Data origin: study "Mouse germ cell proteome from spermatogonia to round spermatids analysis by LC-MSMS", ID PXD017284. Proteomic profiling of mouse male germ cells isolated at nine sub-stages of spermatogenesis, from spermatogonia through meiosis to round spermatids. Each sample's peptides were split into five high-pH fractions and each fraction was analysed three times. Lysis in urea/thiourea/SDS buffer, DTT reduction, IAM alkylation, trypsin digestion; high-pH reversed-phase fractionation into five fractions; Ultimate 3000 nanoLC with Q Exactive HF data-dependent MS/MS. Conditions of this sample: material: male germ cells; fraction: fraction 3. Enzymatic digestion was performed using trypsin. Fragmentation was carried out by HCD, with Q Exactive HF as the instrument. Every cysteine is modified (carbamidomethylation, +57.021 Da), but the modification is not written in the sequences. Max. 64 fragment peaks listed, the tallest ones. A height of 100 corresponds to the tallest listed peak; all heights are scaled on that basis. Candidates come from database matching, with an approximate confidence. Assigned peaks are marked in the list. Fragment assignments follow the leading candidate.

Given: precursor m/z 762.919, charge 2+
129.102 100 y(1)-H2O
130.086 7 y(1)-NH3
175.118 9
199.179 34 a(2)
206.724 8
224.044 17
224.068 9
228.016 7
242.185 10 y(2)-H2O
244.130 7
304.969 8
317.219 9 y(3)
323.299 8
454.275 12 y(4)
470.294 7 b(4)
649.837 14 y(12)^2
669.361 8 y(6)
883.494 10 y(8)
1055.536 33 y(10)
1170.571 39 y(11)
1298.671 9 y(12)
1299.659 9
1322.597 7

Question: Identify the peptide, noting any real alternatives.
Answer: ILKDGDTLSQHGIK
How sure: 0.99

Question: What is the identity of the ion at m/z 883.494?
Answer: m/z 883.494 is y(8): the last 8 residues (TLSQHGIK), charge 1+.